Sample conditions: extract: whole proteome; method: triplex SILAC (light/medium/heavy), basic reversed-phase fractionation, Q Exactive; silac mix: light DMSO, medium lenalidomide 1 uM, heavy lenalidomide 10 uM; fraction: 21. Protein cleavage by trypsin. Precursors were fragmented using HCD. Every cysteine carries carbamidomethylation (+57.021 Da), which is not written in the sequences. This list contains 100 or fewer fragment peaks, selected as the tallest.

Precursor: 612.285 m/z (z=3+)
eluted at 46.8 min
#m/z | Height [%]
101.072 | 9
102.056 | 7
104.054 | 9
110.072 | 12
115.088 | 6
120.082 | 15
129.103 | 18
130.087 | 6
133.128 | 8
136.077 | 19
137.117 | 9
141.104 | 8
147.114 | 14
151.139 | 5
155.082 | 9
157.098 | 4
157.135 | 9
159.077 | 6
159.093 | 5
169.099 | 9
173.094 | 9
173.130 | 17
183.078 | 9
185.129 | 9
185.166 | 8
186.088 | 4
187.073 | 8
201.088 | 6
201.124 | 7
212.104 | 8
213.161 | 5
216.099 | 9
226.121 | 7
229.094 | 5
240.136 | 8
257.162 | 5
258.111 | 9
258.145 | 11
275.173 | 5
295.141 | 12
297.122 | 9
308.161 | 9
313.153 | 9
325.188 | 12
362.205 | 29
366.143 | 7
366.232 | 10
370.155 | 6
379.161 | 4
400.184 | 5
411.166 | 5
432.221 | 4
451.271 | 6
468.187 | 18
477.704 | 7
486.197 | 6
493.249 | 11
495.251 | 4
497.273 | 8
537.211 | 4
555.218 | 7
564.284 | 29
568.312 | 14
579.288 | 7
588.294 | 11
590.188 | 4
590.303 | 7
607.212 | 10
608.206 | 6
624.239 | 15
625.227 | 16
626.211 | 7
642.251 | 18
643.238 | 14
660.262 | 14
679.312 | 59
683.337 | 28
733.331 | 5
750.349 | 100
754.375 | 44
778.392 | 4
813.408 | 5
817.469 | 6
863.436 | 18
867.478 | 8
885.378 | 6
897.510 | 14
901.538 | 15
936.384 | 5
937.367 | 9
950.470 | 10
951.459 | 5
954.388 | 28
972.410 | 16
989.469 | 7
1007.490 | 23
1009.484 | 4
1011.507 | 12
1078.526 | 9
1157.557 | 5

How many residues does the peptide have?
It has 19 residues.

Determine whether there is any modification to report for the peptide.
No, none.

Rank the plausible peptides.
EANNGSSPAGSLADAMSQK
Estimated confidence: high, 99%

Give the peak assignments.
101.072 immonium Q; 102.056 a1; 104.054 immonium M; 129.103 y1-H2O; 130.087 y1-NH3; 141.104 int PA-CO; 147.114 y1; 157.135 int LA-CO; 159.077 int AD-CO; 169.099 int PA; 173.094 a2; 173.130 int SL-CO; 183.078 b2-H2O; 185.129 int LA; 186.088 int AN; 187.073 int AD; 201.088 b2; 201.124 int SL; 216.099 int SQ; 226.121 int PAG; 229.094 int NN; 257.162 y2-H2O; 258.111 int ADA; 258.145 y2-NH3; 275.173 y2; 297.122 b3-H2O; 313.153 int SPAG; 362.205 y3; 411.166 b4-H2O; 432.221 y8^2+; 468.187 b5-H2O; 486.197 b5; 493.249 y4; 497.273 int PAGSLA; 555.218 b6-H2O; 564.284 y5; 579.288 y12-H2O^2+; 588.294 y12^2+; 642.251 b7-H2O; 643.238 b7-NH3; 660.262 b7; 679.312 y6; 750.349 y7; 863.436 y8; 885.378 b10; 950.470 y9; 972.410 b11; 1007.490 y10; 1078.526 y11

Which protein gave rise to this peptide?
Signal transducer and activator of transcription 5B (STAT5B, P51692), residues 122 to 140.

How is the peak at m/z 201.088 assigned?
Ion: b2. m/z: 201.088. Corresponds to the first 2 residues (EA), charge 1+.

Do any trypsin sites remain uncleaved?
The peptide contains none.

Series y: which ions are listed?
y1, y2, y3, y4, y5, y6, y7, y8, y9, y10, y11 and y12.